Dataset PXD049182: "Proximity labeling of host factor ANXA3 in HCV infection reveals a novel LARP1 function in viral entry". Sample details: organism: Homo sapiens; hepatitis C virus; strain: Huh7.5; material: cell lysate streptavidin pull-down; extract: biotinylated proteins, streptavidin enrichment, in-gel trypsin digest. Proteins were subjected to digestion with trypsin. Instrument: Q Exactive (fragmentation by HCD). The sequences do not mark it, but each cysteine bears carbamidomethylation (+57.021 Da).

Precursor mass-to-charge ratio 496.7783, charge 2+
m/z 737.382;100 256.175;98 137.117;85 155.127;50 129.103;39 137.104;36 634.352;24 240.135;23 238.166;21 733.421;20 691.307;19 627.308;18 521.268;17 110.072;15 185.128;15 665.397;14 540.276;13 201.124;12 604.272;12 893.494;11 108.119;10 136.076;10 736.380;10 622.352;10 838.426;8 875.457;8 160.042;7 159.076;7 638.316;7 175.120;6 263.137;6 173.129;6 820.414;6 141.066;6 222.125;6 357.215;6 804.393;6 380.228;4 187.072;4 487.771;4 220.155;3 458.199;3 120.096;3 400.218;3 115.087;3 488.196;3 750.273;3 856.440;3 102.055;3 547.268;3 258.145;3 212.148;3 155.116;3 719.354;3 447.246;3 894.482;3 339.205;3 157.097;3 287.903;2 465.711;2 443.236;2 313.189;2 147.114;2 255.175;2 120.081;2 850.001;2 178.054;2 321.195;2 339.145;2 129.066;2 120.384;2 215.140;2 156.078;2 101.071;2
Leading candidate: VGGR(+10)LEDTK(+8)
Match confidence: very high, 99%
Modifications: a heavy SILAC label on R4 and a heavy SILAC label on K9
Formula: C28[13C]12H71N7[15N]6O15
Precursor mass error: +0.3 ppm
Matched intensity: 50%
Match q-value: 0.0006
Source protein: T-complex protein 1 subunit epsilon (CCT5, P48643)
Assigned peaks: y1 at 155.127, y2 at 256.175, y8^2+ at 447.246, b2 at 157.097, b4 at 380.228, b6 at 622.352, b7 at 737.382, b8 at 838.426, y1-18 at 137.117, y2-18 at 238.166, b8-18 at 820.414, a2 at 129.103, precursor-18^2+ at 487.771, immonium E at 102.055